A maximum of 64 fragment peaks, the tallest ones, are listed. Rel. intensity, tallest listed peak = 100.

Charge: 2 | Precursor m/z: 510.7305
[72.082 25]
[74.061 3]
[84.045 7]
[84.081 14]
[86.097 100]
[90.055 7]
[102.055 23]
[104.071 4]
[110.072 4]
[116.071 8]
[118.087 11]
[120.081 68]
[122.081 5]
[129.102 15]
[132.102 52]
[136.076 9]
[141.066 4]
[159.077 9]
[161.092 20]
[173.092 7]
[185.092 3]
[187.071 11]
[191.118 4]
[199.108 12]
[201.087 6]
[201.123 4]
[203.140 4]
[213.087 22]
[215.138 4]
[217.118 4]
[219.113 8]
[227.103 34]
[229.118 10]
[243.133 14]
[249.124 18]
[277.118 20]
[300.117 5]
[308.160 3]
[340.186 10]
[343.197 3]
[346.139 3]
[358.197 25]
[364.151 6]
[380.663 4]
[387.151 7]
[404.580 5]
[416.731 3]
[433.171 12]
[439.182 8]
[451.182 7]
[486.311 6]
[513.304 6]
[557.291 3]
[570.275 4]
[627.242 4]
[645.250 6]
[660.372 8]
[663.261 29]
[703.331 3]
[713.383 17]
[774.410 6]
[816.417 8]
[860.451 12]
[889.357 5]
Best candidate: FESSPDPEL
Confidence in the match: 99%
Modifications: none
Elemental formula: C45H65N9O18
Calculated mass: 1019.4448 Da
Precursor error: +1.7 ppm
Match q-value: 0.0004
From protein: Serine/arginine repetitive matrix protein 2 (SRRM2, Q9UQ35)
Precursor neutral mass: 1019.446 Da
Order not fixed by the main ion series: F1-E2, P5-D6, P7-E8
Interpreted peaks: [(84.045, "imm E-H2O"), (86.097, "imm L/I"), (102.055, "imm E"), (120.081, "imm F"), (132.102, "y1"), (185.092, "int. SP"), (199.108, "int. PE-CO"), (213.087, "int. PD"), (227.103, "int. PE"), (243.133, "y2-H2O"), (249.124, "a2"), (277.118, "b2"), (300.117, "int. SPD"), (340.186, "y3-H2O"), (346.139, "b3-H2O"), (358.197, "y3"), (364.151, "b3"), (387.151, "int. SSPD"), (433.171, "b4-H2O"), (439.182, "int. PDPE"), (451.182, "b4"), (570.275, "y5"), (645.250, "b6-H2O"), (663.261, "b6"), (889.357, "b8")]

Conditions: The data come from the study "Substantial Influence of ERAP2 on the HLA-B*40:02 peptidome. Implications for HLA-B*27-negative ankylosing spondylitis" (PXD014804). This one is from Homo sapiens. Sample conditions: strain: HMy2.C1R transfected with HLA-B*40:02; material: B lymphoblastoid cells; extract: HLA class I-bound peptides (W6/32 immunoaffinity, acid elution). No protease was used to prepare these peptides. Fragmentation was carried out by HCD, with Q Exactive as the instrument.